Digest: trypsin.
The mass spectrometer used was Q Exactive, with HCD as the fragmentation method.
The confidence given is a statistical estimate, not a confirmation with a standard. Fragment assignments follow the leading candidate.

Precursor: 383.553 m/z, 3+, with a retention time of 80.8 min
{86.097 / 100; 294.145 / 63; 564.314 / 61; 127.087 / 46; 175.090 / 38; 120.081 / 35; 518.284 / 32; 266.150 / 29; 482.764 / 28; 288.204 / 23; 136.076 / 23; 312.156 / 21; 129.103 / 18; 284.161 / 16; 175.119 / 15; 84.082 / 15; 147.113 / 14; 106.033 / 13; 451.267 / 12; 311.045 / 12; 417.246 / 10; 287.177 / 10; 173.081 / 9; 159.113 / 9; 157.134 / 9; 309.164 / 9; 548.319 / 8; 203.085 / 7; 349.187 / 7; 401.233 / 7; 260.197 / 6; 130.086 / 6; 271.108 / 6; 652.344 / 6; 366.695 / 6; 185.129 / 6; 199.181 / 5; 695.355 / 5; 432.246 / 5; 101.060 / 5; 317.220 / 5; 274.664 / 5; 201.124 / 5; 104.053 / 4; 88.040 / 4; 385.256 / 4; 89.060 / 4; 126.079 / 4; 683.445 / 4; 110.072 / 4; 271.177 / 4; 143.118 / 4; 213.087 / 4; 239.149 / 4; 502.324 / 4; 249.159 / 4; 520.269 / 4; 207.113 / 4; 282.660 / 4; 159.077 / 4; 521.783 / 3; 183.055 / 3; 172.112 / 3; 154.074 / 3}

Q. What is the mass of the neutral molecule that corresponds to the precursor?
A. The value is 1147.637 Da, the product of (m/z − 1.00728) and 3.

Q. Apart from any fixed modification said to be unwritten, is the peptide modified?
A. No modifications to list.

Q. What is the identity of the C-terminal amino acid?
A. The residue is arginine (R).

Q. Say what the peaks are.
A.
175.119  y1 +R
287.177  y4++ +LER
401.233  y6++ +LD
482.764  y7++ +Y
518.284  y8++ +A
185.129  b2 +LA
157.134  a2
86.097  imm(L/I)
88.040  imm(D)
136.076  imm(Y)

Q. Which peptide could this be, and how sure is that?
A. LAYLDLERR
Reliability: 98%